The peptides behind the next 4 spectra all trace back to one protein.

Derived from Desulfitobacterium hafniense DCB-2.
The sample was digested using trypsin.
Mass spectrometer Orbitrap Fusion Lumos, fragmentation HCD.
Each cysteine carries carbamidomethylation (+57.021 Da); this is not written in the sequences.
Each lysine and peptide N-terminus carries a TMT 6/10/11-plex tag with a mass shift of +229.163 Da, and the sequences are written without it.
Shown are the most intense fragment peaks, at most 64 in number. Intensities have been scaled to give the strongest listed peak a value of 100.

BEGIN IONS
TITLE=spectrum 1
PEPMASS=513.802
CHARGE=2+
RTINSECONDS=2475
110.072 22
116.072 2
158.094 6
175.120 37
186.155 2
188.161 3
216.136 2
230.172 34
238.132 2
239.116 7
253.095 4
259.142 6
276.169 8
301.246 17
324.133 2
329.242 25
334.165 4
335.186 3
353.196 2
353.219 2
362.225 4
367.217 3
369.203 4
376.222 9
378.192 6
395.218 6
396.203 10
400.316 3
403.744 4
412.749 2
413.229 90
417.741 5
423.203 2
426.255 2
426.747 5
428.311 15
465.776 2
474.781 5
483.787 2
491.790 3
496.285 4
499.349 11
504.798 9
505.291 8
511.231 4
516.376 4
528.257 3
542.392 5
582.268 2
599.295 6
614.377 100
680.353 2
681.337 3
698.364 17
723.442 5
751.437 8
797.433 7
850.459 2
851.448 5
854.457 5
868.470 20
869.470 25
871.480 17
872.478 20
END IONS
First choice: VVADHTR (high)
Fragment annotation:
ion	m/z
H immonium	110.072
y1-NH3+	158.094
y1+	175.120
whole tag	230.172
int(HT)	239.116
int(DH)	253.095
y2-NH3+	259.142
y2+	276.169
a1+	301.246
int(ADH)	324.133
b1+	329.242
b5-H2O++	367.217
b5++	376.222
y3-H2O+	395.218
y3-NH3+	396.203
a2+	400.316
y3+	413.229
b6-H2O++	417.741
int(VADH)	423.203
b6++	426.747
b2+	428.311
b3+	499.349
prec-H2O++	504.798
prec-NH3++	505.291
y4-NH3+	511.231
y4+	528.257
y5-NH3+	582.268
y5+	599.295
b4+	614.377
y6-H2O+	680.353
y6-NH3+	681.337
y6+	698.364
a5+	723.442
b5+	751.437

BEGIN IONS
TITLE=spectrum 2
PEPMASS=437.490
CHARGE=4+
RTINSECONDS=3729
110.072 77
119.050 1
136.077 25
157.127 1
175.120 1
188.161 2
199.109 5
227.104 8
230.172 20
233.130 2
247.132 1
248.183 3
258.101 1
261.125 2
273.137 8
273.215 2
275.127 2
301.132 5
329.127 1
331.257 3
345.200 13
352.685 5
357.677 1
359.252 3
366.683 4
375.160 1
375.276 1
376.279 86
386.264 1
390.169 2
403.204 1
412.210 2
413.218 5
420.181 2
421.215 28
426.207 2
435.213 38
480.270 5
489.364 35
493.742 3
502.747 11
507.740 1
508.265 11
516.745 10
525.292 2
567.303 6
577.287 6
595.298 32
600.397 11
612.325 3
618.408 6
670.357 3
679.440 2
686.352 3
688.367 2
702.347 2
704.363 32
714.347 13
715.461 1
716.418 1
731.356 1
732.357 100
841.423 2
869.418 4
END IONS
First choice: DYSHHYPELK (high)
Fragment annotation:
ion	m/z
H immonium	110.072
Y immonium	136.077
int(PE-CO)	199.109
int(PE)	227.104
whole tag	230.172
int(YP-CO)	233.130
int(HH-CO)	247.132
int(YP)	261.125
int(HY-CO)	273.137
int(HH)	275.127
int(HY)	301.132
b1+	345.200
b4-H2O++	357.677
y1-NH3+	359.252
b4++	366.683
y1+	376.279
int(YPE)	390.169
b5-H2O++	426.207
b5++	435.213
a2+	480.270
y2+	489.364
b6-H2O++	507.740
b2+	508.265
b6++	516.745
a3+	567.303
b3-H2O+	577.287
b3+	595.298
y3-H2O+	600.397
y3+	618.408
a4+	704.363
b4-H2O+	714.347
y4+	715.461
b4+	732.357
a5+	841.423
b5+	869.418

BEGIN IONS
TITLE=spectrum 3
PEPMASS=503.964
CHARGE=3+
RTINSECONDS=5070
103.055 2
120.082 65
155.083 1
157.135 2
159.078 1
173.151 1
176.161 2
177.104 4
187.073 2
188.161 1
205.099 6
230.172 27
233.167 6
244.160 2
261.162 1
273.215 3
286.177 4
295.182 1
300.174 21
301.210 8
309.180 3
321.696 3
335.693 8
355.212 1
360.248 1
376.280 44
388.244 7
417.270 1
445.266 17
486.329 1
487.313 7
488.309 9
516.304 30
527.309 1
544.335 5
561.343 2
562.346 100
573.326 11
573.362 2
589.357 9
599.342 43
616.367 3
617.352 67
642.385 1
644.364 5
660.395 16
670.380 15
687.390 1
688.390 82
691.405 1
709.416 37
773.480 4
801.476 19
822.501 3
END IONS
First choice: ASGATALFGEK (high)
Fragment annotation:
ion	m/z
F immonium	120.082
int(GE-CO)	159.078
int(FG-CO)	177.104
int(GE)	187.073
int(FG)	205.099
whole tag	230.172
int(LF-CO)	233.167
y2-H2O++	244.160
int(LF)	261.162
a1+	273.215
int(TAL)	286.177
b1+	301.210
y4++	355.212
a2+	360.248
y1+	376.280
b2+	388.244
a3+	417.270
b3+	445.266
y2-H2O+	487.313
a4+	488.309
b4+	516.304
y3-H2O+	544.335
y3+	562.346
a5+	589.357
b5-H2O+	599.342
b5+	617.352
a6+	660.395
b6-H2O+	670.380
b6+	688.390
y4-H2O+	691.405
y4+	709.416
a7+	773.480
b7+	801.476
y5+	822.501

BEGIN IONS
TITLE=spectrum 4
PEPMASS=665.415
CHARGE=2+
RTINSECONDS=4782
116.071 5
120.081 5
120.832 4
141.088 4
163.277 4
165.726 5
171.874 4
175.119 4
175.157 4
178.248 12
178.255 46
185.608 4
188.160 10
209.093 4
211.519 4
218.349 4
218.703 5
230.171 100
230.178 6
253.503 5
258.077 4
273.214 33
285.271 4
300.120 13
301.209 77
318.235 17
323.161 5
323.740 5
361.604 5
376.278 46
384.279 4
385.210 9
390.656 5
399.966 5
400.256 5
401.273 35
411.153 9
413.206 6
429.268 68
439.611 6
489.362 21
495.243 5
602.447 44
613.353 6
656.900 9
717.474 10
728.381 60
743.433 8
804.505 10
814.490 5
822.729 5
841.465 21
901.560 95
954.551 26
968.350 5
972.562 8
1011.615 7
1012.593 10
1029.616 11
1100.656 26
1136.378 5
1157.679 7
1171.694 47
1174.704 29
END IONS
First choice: AQPSDLLK (high)
Fragment annotation:
ion	m/z
whole tag	230.171
a1+	273.214
int(PSD)	300.120
b1+	301.209
y1+	376.278
a2+	401.273
int(PSDL)	413.206
b2+	429.268
y2+	489.362
y3+	602.447
b4+	613.353
prec-NH3++	656.900
y4+	717.474
b5+	728.381
y5+	804.505
b6+	841.465
y6+	901.560
b7+	954.551
y7-H2O+	1011.615
y7-NH3+	1012.593
y7+	1029.616

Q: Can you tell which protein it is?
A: Alanine--tRNA ligase (alaS, Q24UT2).

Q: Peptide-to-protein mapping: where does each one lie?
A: VVADHTR (272-278), DYSHHYPELK (330-339), ASGATALFGEK (637-647), AQPSDLLK (722-729).

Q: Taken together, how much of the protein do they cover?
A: 4% (36 of 875 residues).